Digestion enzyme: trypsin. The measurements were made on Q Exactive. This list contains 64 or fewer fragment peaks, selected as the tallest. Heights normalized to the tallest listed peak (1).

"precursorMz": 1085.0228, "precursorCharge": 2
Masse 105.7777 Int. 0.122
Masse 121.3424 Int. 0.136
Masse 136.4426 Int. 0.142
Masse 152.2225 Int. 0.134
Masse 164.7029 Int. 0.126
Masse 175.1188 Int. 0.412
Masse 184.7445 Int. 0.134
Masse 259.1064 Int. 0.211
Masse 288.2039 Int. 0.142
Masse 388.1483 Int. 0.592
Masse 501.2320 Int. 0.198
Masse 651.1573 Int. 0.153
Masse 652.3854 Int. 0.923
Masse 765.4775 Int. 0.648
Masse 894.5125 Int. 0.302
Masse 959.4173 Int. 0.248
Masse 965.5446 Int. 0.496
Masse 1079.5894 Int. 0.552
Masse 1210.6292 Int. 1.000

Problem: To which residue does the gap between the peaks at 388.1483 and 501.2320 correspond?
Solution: Spacing 113.0837 -> leucine or isoleucine (L/I), residue mass 113.0841.

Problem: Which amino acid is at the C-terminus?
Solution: R, that is, arginine.

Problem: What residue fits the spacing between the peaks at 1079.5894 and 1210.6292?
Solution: The gap amounts to 131.0398; the matching residue is methionine (M) at residue mass 131.0405.

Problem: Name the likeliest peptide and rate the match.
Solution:
#1 [Gln->pyro-Glu]-QFELDTNQMNAEIGGHILR [0.99]

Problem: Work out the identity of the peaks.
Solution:
175.1188	y1
259.1064	b2
288.2039	y2
388.1483	b3
501.2320	b4
652.3854	y6
894.5125	y8
965.5446	y9
1079.5894	y10
1210.6292	y11

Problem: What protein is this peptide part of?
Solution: Probable tRNA sulfurtransferase (thiI, O34595), residues 116 to 134.

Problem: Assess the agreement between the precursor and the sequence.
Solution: Since the calculated m/z is 1085.0233, the error works out to -0.5 ppm.